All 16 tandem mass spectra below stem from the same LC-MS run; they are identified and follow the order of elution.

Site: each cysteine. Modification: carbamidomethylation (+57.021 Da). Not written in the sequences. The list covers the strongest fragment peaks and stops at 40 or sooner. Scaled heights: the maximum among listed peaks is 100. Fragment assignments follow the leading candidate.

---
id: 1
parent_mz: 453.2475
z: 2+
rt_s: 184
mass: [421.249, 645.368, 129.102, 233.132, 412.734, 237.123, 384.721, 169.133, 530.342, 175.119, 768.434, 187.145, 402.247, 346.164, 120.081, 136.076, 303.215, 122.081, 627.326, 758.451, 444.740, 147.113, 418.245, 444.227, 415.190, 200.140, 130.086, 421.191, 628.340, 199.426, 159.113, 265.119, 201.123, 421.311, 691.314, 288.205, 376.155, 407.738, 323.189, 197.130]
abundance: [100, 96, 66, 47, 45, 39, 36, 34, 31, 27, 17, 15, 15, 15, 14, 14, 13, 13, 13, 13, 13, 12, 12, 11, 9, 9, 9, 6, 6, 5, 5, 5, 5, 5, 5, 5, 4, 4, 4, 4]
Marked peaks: precursor-CH4SO 2+ (421.249); y(5) (645.368); a(2) (233.132); y(4) (530.342); y(1) (175.119); y(3) (402.247); y(6) (758.451); precursor-NH3 2+ (444.740); y(5)-NH3 (628.340); y(2) (288.205); b(3) (376.155); y(5) 2+ (323.189); b(2)-CH4SO (197.130)
Candidate peptides:
- M[+15.9949]IDKNLR	0.99
Protein's organism: Stylophora pistillata

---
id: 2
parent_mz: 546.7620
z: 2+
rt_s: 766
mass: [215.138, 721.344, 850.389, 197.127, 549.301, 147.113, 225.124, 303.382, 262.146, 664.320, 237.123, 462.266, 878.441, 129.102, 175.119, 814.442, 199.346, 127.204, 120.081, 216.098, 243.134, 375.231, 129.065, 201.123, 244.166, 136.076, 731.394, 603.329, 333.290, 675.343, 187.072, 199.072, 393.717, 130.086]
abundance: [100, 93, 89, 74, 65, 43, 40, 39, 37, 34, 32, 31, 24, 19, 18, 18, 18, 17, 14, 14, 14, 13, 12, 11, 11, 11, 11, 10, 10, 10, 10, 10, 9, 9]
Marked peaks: a(2) (215.138); y(7) (721.344); y(8) (850.389); y(5) (549.301); b(2)-H2O (225.124); y(6) (664.320); y(4) (462.266); y(1) (175.119); b(2) (243.134); y(3) (375.231); int. SL (201.123); int. EG (187.072)
Candidate peptides:
- ELEGDSSLSR	0.99
Protein's organism: Stylophora pistillata

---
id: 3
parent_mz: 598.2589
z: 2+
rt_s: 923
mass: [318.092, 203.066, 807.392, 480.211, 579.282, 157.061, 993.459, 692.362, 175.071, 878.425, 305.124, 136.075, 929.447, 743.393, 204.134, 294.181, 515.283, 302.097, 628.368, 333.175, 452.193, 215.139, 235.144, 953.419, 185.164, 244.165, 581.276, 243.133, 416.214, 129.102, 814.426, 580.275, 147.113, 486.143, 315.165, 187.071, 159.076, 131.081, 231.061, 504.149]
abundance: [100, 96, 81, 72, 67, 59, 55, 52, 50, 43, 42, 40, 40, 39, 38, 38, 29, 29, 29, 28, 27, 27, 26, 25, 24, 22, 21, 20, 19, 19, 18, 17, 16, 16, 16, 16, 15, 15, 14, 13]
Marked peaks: b(3) (318.092); b(2) (203.066); y(7) (807.392); y(4) (480.211); y(5) (579.282); y(9) (993.459); y(6) (692.362); a(2) (175.071); y(8) (878.425); y(7)-CH4SO (743.393); y(2) (204.134); y(5)-CH4SO (515.283); int. DDA (302.097); y(6)-CH4SO (628.368); y(3) (333.175); y(4)-CH4SO (416.214); y(1)-H2O (129.102); y(8)-CH4SO (814.426); y(1) (147.113); b(5)-H2O (486.143); y(3)-H2O (315.165); int. DA (187.071); int. DA-CO (159.076); int. DD (231.061); b(5) (504.149)
Candidate peptides:
- SDDADLVM[+15.9949]EGK	0.99
Protein's organism: Stylophora pistillata

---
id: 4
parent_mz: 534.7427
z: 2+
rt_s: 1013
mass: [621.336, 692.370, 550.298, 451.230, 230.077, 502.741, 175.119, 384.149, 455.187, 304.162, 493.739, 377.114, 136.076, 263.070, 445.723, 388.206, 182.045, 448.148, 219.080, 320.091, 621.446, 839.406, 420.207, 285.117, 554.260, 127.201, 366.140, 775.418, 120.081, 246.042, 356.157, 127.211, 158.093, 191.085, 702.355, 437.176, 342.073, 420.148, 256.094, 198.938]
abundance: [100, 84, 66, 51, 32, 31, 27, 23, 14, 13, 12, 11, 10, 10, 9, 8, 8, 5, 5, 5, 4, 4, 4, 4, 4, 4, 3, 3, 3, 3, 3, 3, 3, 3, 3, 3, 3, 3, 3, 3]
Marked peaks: y(5) (621.336); y(6) (692.370); y(4) (550.298); y(3) (451.230); b(3) (230.077); precursor-CH4SO 2+ (502.741); y(1) (175.119); b(5)-CH4SO (384.149); b(6)-CH4SO (455.187); y(2) (304.162); b(4) (377.114); int. DM[+15.9949] (263.070); y(7)-CH4SO 2+ (388.206); b(5) (448.148); int. M[+15.9949]A (219.080); int. GDM[+15.9949] (320.091); y(7) (839.406); y(7) 2+ (420.207); b(7)-CH4SO (554.260); Imm-F (120.081); y(1)-NH3 (158.093); int. M[+15.9949]A-CO (191.085)
Candidate peptides:
- GGDM[+15.9949]AAVFER	0.99
Protein's organism: Stylophora pistillata

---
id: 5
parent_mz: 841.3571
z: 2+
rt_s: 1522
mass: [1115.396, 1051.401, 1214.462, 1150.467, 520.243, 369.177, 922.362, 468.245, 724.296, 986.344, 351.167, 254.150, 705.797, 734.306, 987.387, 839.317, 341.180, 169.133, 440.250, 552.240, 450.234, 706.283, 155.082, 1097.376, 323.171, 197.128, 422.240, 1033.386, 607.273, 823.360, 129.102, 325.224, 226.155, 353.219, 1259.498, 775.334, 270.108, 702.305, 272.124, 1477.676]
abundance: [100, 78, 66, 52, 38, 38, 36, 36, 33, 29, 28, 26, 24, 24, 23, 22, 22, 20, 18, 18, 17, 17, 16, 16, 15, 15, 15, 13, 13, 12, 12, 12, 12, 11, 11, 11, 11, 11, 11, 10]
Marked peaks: y(9) (1115.396); y(9)-CH4SO (1051.401); y(10) (1214.462); y(10)-CH4SO (1150.467); b(4) (369.177); b(5) (468.245); y(6) (724.296); y(8) (986.344); b(4)-H2O (351.167); int. GPV (254.150); y(12) 2+ (705.797); y(13) 2+ (734.306); y(7) (839.317); a(4) (341.180); int. PV-CO (169.133); a(5) (440.250); y(4) (552.240); b(5)-H2O (450.234); y(6)-H2O (706.283); int. GP (155.082); y(9)-H2O (1097.376); int. PV (197.128); int. GPVV (353.219); b(12) (1259.498); int. DGP (270.108); y(13)-CH4SO 2+ (702.305); b(3) (272.124)
Candidate peptides:
- VDGPVVEM[+15.9949]DGDEM[+15.9949]TR	0.99
Protein's organism: Stylophora pistillata

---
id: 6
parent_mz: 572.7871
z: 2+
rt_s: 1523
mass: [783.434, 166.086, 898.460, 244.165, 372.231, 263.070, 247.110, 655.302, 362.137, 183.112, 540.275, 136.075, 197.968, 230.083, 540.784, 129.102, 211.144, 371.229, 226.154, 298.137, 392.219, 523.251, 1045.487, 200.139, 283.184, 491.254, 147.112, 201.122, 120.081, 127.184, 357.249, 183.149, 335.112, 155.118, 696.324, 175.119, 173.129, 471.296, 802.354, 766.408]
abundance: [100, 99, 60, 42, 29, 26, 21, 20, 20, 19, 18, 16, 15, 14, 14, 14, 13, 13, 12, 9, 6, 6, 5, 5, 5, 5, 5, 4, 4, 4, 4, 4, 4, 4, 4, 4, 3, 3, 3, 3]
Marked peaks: y(7) (783.434); y(8) (898.460); y(2) (244.165); int. M[+15.9949]D (263.070); b(2) (247.110); b(3) (362.137); b(2)-CH4SO (183.112); int. PNTNL (540.275); precursor-CH4SO 2+ (540.784); y(1)-H2O (129.102); int. LP (211.144); y(2)-H2O (226.154); b(3)-CH4SO (298.137); y(7) 2+ (392.219); y(9) 2+ (523.251); y(9) (1045.487); y(9)-CH4SO 2+ (491.254); y(1) (147.112); y(3) (357.249); int. LP-CO (183.149); y(4) (471.296); y(7)-NH3 (766.408)
Candidate peptides:
- VM[+15.9949]DPNTNLPK	0.99
Protein's organism: Stylophora pistillata

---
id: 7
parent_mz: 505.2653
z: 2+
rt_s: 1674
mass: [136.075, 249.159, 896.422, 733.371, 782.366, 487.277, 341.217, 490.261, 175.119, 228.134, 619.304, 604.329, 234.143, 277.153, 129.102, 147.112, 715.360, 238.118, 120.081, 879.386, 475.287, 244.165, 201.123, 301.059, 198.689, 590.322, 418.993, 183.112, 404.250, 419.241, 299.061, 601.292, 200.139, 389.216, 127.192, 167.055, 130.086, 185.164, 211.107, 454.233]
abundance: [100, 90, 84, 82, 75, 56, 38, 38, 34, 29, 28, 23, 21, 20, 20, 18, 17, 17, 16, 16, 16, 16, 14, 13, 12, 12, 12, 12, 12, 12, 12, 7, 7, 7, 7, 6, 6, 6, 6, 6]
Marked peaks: Imm-Y (136.075); a(2) (249.159); y(8) (896.422); y(7) (733.371); y(6) (604.329); y(2) (234.143); b(2) (277.153); y(1)-H2O (129.102); y(1) (147.112); y(7)-H2O (715.360); y(5) (475.287); int. IS (201.123); int. IS-H2O (183.112); y(4) (404.250); y(1)-NH3 (130.086)
Candidate peptides:
- LYEEAGISK	0.99
Protein's organism: Stylophora pistillata

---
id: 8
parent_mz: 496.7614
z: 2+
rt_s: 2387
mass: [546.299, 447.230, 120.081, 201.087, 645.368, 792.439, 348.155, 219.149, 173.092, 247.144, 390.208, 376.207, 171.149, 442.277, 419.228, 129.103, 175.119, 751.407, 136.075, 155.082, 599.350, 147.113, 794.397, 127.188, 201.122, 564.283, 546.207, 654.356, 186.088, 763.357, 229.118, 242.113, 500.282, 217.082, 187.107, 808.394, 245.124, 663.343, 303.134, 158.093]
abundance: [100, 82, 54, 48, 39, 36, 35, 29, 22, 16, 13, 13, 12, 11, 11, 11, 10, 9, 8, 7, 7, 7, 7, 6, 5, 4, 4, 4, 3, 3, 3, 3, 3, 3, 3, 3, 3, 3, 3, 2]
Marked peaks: b(5) (546.299); b(4) (447.230); Imm-F (120.081); b(2) (201.087); y(7) (645.368); y(8) (792.439); b(3) (348.155); int. FV-CO (219.149); a(2) (173.092); int. FV (247.144); y(4) (390.208); a(4) (419.228); y(1) (175.119); int. GGA (186.088); y(2)-NH3 (245.124); y(1)-NH3 (158.093)
Candidate peptides:
- AEFVVGGASR	0.99
Protein's organism: Stylophora pistillata

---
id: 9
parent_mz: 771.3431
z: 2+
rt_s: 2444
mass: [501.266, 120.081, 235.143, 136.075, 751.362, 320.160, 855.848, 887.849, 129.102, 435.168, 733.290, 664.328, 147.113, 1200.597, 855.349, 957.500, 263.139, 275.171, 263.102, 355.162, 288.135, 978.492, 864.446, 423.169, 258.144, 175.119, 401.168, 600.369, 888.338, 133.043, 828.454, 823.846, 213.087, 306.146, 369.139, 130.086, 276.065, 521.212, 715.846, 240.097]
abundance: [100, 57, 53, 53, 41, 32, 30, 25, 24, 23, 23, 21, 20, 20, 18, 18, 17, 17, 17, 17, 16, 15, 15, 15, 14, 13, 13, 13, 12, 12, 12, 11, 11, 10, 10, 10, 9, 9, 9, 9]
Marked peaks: y(4) (501.266); Imm-F (120.081); Imm-Y (136.075); y(6) (751.362); y(1)-H2O (129.102); y(5) (664.328); y(1) (147.113); y(2) (275.171); int. DF (263.102); int. PEQ (355.162); y(8) (978.492); y(7) (864.446); y(2)-NH3 (258.144); y(1)-NH3 (130.086)
Candidate peptides:
- GDFDENLSYPEQK	0.99
Protein's organism: Stylophora pistillata

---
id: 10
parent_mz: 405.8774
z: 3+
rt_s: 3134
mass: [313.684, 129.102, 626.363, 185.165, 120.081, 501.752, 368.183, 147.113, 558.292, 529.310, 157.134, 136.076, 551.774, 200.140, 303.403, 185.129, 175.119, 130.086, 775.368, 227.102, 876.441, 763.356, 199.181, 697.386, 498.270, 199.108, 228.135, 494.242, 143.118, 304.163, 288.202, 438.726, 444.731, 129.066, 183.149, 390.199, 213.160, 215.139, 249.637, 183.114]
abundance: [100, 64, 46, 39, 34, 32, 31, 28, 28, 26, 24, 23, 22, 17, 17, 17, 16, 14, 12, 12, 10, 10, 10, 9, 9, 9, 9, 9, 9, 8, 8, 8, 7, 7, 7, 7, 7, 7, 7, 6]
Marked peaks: y(9) 3+ (368.183); y(9) 2+ (551.774); y(1) (175.119); y(7) (876.441); y(6) (763.356); y(8)-H2O 2+ (494.242); y(2) (304.163); y(7) 2+ (438.726); a(2) (183.149)
Candidate peptides:
- IPELSKDEER	0.90
Protein's organism: Stylophora pistillata

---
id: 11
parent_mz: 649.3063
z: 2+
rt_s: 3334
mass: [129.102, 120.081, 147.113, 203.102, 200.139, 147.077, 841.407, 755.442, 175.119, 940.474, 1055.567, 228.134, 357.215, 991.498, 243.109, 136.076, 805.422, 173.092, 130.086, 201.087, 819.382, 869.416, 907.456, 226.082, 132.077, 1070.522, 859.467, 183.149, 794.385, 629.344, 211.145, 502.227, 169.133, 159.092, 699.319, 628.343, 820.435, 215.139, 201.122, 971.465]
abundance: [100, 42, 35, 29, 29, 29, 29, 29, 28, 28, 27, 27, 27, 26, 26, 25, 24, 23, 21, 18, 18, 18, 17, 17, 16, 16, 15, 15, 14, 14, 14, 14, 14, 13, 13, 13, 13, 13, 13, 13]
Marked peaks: y(1) (175.119); y(8)-CH4SO (991.498); b(2) (243.109); Imm-Y (136.076); y(7)-CH4SO (805.422); y(7) (869.416); b(2)-NH3 (226.082); y(6)-H2O (794.385); Imm-W (159.092); y(5) (699.319)
Candidate peptides:
- NQWGIVDYM[+15.9949]R	0.90
Protein's organism: Stylophora pistillata

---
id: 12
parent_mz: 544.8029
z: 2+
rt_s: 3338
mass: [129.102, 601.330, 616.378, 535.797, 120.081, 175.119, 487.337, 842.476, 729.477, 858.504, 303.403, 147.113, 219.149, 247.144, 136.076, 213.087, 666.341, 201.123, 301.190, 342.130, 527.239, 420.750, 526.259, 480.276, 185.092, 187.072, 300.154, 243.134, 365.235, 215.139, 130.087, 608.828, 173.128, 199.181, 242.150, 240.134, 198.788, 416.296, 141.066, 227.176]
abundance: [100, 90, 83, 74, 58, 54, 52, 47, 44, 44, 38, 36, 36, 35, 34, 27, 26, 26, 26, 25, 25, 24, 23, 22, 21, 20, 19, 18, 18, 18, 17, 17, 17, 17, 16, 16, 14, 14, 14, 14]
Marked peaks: y(5) (616.378); precursor-H2O 2+ (535.797); y(1) (175.119); y(4) (487.337); y(7) (858.504); b(2)-H2O (213.087); b(3)-H2O (342.130); y(7)-H2O 2+ (420.750); y(8) 2+ (480.276); y(6) 2+ (365.235); y(3) (416.296)
Candidate peptides:
- ETELEALKR	0.99
Protein's organism: Stylophora pistillata

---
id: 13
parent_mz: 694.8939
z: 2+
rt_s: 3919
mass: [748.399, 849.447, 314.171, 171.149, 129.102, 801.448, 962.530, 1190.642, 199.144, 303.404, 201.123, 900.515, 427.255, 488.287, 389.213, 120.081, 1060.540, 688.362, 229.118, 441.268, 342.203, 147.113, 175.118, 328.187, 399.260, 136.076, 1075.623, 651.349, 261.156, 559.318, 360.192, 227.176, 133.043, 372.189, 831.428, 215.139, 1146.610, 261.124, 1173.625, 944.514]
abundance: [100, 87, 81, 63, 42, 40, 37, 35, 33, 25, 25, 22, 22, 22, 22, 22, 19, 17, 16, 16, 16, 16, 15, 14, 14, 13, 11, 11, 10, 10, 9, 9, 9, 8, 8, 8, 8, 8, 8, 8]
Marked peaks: y(7) (748.399); y(8) (849.447); b(3) (314.171); a(2) (171.149); y(1)-H2O (129.102); y(9) (962.530); y(11) (1190.642); b(2) (199.144); int. DL-CO (201.123); b(4) (427.255); y(5) (488.287); y(4) (389.213); int. DL (229.118); int. VDLL (441.268); int. DLL (342.203); y(1) (147.113); int. VDL (328.187); a(4) (399.260); Imm-Y (136.076); y(10) (1075.623); y(6) (651.349); y(3) (261.156); int. PYV (360.192); int. LL (227.176); y(4)-NH3 (372.189); y(8)-H2O (831.428); int. LT (215.139); int. PY (261.124); y(11)-NH3 (1173.625); y(9)-H2O (944.514)
Candidate peptides:
- VVDLLTPYVQGGK	0.99
Protein's organism: Stylophora pistillata

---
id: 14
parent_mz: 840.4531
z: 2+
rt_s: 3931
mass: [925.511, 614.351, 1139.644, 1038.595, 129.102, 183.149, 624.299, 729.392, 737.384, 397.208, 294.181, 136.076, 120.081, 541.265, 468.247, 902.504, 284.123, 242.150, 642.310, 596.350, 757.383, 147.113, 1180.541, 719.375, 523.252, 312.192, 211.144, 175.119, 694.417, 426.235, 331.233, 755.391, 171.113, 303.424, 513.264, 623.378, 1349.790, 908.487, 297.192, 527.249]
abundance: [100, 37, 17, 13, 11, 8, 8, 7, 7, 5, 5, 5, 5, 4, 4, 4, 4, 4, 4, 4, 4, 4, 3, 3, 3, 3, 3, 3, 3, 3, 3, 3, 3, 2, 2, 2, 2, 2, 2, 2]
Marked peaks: y(9) (925.511); y(11) (1139.644); y(10) (1038.595); int. PI-CO (183.149); b(7)-H2O (624.299); y(7) (729.392); b(8)-H2O (737.384); int. PIT-H2O (294.181); b(6) (541.265); int. GPE (284.123); b(7) (642.310); b(6)-H2O (523.252); int. PIT (312.192); int. PI (211.144); y(1) (175.119); b(8) (755.391); int. LG (171.113); a(6) (513.264); y(13) (1349.790); y(9)-NH3 (908.487)
Candidate peptides:
- DTGGPITIPVGPETLGR	0.90
Protein's organism: Stylophora pistillata

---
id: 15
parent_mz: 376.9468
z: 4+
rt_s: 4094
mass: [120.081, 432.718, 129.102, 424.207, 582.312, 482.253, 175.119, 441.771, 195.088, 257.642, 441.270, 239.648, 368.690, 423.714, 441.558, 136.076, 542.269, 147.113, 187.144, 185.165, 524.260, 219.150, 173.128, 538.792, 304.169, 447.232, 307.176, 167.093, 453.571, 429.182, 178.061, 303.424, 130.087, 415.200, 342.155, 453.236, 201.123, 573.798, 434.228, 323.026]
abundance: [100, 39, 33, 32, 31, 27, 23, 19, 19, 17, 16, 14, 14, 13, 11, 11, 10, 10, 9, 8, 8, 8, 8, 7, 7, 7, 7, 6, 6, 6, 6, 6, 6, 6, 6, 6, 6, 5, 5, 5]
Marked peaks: Imm-F (120.081); y(6) 2+ (432.718); y(6)-NH3 2+ (424.207); y(9) 2+ (582.312); y(7) 2+ (482.253); y(1) (175.119); int. GH (195.088); y(3) 2+ (239.648); y(5) 2+ (368.690); y(6)-H2O 2+ (423.714); b(5) (542.269); b(5)-H2O (524.260); int. SL-CO (173.128); y(8) 2+ (538.792); y(4) 2+ (304.169); int. GH-CO (167.093); y(11) 3+ isotope (453.571); b(4) (429.182); b(3) (342.155); y(11) 3+ (453.236); int. SL (201.123); y(9)-NH3 2+ (573.798); y(10) 3+ (434.228)
Candidate peptides:
- FGHSLVQEEFRR	0.99
Protein's organism: Stylophora pistillata

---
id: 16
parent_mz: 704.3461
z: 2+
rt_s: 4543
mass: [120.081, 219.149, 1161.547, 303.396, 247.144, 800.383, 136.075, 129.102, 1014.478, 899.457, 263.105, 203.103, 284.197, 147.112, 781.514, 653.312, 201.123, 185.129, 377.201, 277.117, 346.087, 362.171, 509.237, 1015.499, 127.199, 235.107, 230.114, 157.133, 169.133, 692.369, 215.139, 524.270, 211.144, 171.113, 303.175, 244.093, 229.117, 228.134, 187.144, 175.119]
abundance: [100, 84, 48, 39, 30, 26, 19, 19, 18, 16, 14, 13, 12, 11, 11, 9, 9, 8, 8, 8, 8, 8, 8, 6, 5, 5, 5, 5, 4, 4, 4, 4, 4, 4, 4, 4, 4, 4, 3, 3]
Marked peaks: Imm-F (120.081); a(2) (219.149); y(9) (1161.547); b(2) (247.144); y(6) (800.383); y(1)-H2O (129.102); y(8) (1014.478); y(7) (899.457); y(1) (147.112); y(5) (653.312); y(3) (377.201); int. FE (277.117); int. VFD (362.171); b(4) (509.237); y(4) (524.270)
Candidate peptides:
- FVFDVFEFTEK	0.99
Protein's organism: Stylophora pistillata

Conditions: Derived from Stylophora pistillata. Tissue lysed in 5% SDS buffer with grinding and sonication, reduced (DTT), alkylated (IAA), ethanol-precipitated, digested with trypsin, C18 SPE desalted; label-free LC-MS/MS on Q Exactive HF (P. damicornis) and Orbitrap Fusion Lumos. Conditions of this sample: material: whole body tissue; treatment: seawater pCO2 ~480 ppm (control); time: 62 days; medium: seawater at 28 C; method: Q Exactive HF, label-free. The proteins were cleaved with trypsin. Fragmented using HCD.